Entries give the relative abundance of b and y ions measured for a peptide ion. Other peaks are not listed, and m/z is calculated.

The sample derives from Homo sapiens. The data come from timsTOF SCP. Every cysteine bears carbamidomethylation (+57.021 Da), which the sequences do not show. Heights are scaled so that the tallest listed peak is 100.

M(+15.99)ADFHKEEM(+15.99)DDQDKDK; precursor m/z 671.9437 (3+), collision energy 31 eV
390.235 (34) [y3]
481.175 (44) [b4]
502.711 (41) [b8++]
505.262 (44) [y4]
570.230 (67) [y9++]
576.228 (59) [b9++]
748.347 (34) [y6]
876.846 (59) [b14++]
898.376 (100) [y14++]

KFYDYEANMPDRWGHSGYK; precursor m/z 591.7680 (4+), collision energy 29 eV
276.171 (57) [b2]
367.198 (51) [y3]
439.234 (74) [b3]
454.230 (39) [y4]
554.261 (59) [b4]
591.289 (16) [y5]
601.789 (62) [y10++]
667.309 (85) [y11++]
717.324 (60) [b5]
724.330 (64) [y12++]
759.849 (100) [y13++]
824.370 (49) [y14++]
846.367 (72) [b6]
990.490 (36) [y8]

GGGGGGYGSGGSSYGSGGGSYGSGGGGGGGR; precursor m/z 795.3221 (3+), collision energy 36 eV
286.115 (88) [b5]
289.162 (71) [y3]
346.183 (57) [y4]
403.205 (69) [y5]
441.197 (65) [y11++]
460.226 (43) [y6]
484.713 (49) [y12++]
506.199 (47) [b7]
517.248 (28) [y7]
563.221 (36) [b8]
570.245 (43) [y15++]
574.269 (95) [y8]
613.761 (53) [y16++]
642.272 (86) [y17++]
650.253 (53) [b9]
661.301 (96) [y9]
707.274 (5) [b10]
718.323 (100) [y10]
764.296 (41) [b11]
767.319 (6) [y19++]
839.346 (34) [y21++]
851.328 (49) [b12]
867.857 (42) [y22++]
881.386 (49) [y11]
938.360 (5) [b13]
939.883 (30) [y24++]
968.418 (35) [y12]
1021.415 (52) [y25++]
1025.439 (27) [y13]
1082.461 (45) [y14]
1101.423 (47) [b14]
1139.482 (34) [y15]
1158.445 (28) [b15]
1226.515 (30) [y16]
1283.536 (33) [y17]

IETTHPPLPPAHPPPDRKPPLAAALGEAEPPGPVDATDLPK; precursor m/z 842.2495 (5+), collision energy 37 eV
244.166 (35) [y2]
357.250 (24) [y3]
445.229 (33) [b4]
445.243 (34) [b8++]
472.277 (25) [y4]
506.769 (31) [y10++]
555.295 (19) [y11++]
577.814 (17) [b11++]
582.288 (16) [b5]
603.822 (100) [y12++]
644.361 (19) [y6]
646.343 (21) [b12++]
679.341 (16) [b6]
849.436 (33) [b16++]
889.478 (20) [b8]
924.473 (27) [y19++]
955.509 (23) [y9]
986.531 (51) [b9]
1012.531 (8) [y10]
1109.584 (16) [y11]
1206.636 (25) [y12]

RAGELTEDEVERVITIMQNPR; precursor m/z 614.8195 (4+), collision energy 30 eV
386.215 (64) [y3]
414.210 (68) [b4]
514.273 (49) [y4]
527.294 (61) [b5]
628.341 (62) [b6]
645.314 (60) [y5]
678.874 (44) [y11++]
693.336 (51) [b12++]
728.409 (69) [y12++]
742.871 (58) [b13++]
757.384 (100) [b7]
758.398 (58) [y6]
792.930 (51) [y13++]
849.936 (53) [b15++]
850.443 (43) [y14++]
859.445 (39) [y7]
872.411 (54) [b8]
906.479 (59) [b16++]
914.965 (69) [y15++]
1001.453 (41) [b9]

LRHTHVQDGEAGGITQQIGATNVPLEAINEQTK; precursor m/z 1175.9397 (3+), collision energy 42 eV
619.305 (97) [y5]
744.426 (74) [b6]
971.498 (100) [b18++]
987.512 (73) [b8]
1142.605 (100) [y10]

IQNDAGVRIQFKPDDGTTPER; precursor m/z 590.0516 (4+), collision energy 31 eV
242.150 (47) [b2]
304.162 (27) [y2]
356.193 (20) [b3]
401.214 (37) [y3]
427.728 (30) [b8++]
471.220 (50) [b4]
494.223 (100) [y9++]
502.262 (33) [y4]
542.257 (18) [b5]
548.299 (44) [b10++]
558.270 (28) [y10++]
599.278 (13) [b6]
603.310 (30) [y5]
631.804 (4) [y11++]
660.331 (23) [y6]
695.833 (40) [y12++]
752.376 (36) [y13++]
775.358 (29) [y7]
830.426 (22) [y14++]
849.434 (22) [b15++]
854.448 (27) [b8]
890.385 (20) [y8]
908.471 (29) [y16++]
987.438 (31) [y9]
1001.503 (10) [y18++]
1262.601 (12) [y11]

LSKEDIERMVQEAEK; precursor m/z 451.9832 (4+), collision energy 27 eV
276.155 (55) [y2]
347.193 (58) [y3]
458.261 (77) [b4]
476.235 (54) [y4]
486.261 (68) [b8++]
560.277 (60) [y9++]
604.294 (62) [y5]
616.819 (85) [y10++]
665.345 (59) [b11++]
674.332 (86) [y11++]
738.854 (45) [y12++]
802.901 (79) [y13++]
815.415 (100) [b7]
846.417 (26) [y14++]